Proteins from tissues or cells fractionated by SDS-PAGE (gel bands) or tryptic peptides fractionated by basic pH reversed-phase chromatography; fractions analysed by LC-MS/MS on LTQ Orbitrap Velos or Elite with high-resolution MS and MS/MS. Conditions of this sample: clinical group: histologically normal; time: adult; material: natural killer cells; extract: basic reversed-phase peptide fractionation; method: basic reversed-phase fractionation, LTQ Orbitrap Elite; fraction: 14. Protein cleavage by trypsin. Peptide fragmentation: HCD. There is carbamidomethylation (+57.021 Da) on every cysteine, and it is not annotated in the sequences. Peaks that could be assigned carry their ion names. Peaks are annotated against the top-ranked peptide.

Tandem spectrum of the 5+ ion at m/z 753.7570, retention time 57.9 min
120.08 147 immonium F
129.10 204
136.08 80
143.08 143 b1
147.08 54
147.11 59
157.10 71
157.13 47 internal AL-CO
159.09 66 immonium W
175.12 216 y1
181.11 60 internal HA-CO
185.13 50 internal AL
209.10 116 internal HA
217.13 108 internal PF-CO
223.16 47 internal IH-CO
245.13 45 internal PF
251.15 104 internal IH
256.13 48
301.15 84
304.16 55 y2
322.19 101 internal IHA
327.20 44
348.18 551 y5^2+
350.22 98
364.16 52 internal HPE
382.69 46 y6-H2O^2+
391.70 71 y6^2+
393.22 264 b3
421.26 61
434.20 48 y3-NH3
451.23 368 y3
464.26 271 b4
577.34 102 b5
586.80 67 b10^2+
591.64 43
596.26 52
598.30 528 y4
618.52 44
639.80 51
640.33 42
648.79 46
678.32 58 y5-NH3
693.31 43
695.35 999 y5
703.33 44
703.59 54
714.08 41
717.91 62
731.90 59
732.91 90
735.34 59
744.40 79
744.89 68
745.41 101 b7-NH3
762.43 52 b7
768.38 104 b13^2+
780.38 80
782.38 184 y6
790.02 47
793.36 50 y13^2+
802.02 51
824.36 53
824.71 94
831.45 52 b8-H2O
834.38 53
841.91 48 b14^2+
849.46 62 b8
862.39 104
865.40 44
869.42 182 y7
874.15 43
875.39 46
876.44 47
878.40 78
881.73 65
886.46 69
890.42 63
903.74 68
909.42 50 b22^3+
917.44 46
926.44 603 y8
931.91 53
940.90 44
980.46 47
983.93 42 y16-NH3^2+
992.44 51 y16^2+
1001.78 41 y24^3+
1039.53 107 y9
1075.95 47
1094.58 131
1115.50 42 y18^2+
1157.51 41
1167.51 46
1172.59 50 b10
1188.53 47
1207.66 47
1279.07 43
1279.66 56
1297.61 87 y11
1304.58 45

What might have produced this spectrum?
#1 [Carbamyl]-VIHALGQSWHPEHFVCTHCKEEIGSSPFFER	secure, 99%

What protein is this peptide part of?
Leupaxin (LPXN, O60711), residues 163 to 193.

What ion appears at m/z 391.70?
The m/z 391.70 peak is y6^2+, meaning the last 6 residues (SPFFER), charge 2+.

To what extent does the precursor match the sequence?
Theoretical m/z = 753.7555, thus error = +2.0 ppm.

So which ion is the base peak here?
m/z 695.35 represents y5, namely the last 5 residues (PFFER), charge 1+.